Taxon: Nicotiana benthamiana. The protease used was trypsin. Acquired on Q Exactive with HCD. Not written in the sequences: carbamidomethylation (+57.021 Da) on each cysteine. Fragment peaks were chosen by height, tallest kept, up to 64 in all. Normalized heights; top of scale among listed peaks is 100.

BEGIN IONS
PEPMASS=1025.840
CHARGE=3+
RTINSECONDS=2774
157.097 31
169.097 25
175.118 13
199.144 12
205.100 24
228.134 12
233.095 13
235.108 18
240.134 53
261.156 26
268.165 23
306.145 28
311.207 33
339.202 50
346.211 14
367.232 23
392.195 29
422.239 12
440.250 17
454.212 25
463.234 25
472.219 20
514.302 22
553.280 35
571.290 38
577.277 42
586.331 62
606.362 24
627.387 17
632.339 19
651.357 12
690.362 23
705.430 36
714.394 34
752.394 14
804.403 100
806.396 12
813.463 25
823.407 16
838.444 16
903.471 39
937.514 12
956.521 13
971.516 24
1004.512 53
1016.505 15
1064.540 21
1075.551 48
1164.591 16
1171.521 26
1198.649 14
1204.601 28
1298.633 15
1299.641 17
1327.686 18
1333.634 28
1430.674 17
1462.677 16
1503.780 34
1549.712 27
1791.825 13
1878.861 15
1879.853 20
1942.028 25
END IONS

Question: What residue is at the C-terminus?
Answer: Lysine (K)

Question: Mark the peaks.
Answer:
y2 261.156
y3 392.195
y4 463.234
y5 577.277
y6 690.362
y7 804.403
y8 903.471
y9 1004.512
y10 1075.551
y11 1204.601
y12 1333.634
y13 1462.677
y14 1549.712
y17 1791.825
y18 1878.861
b2 233.095
b5 472.219
b6 571.290
b9 838.444
b10 937.514
b5-H2O 454.212
b6-H2O 553.280
a2 205.100
PA internal 169.097
VV internal 199.144
NL internal 228.134
PAA internal 240.134
AVP internal 268.165
PAAV internal 339.202
VVF internal 346.211
VPAV internal 367.232
PAVVF internal 514.302
PAVVFL internal 627.387
y18 isotope 1879.853

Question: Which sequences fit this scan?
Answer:
1. TMPAAVPAVVFLSGGQSEEEATVNLNAMNK (very high, 99%)

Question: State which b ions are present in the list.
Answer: b2, b5, b6, b9 and b10.